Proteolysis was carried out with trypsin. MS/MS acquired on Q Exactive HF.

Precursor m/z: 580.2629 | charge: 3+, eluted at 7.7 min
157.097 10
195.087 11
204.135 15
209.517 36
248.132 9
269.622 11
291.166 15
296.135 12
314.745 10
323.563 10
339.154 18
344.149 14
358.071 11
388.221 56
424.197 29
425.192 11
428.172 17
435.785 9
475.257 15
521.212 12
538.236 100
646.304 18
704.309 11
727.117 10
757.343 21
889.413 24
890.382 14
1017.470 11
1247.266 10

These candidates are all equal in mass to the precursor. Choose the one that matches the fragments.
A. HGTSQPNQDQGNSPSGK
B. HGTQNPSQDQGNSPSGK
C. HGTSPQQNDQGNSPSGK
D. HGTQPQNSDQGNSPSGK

HGTQNPSQDQGNSPSGK, choice B. Matched b and y ions: 9 for A, 12 for B, 8 for C and 9 for D.

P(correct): 99%
Peak identities: 195.087 [b2], 204.135 [y2], 269.622 [b5²⁺], 291.166 [y3], 296.135 [b3], 388.221 [y4], 424.197 [b4], 475.257 [y5], 521.212 [b5-NH3], 538.236 [b5], 646.304 [y7], 704.309 [b7-H2O], 757.343 [y8-NH3], 889.413 [y9], 1017.470 [y10]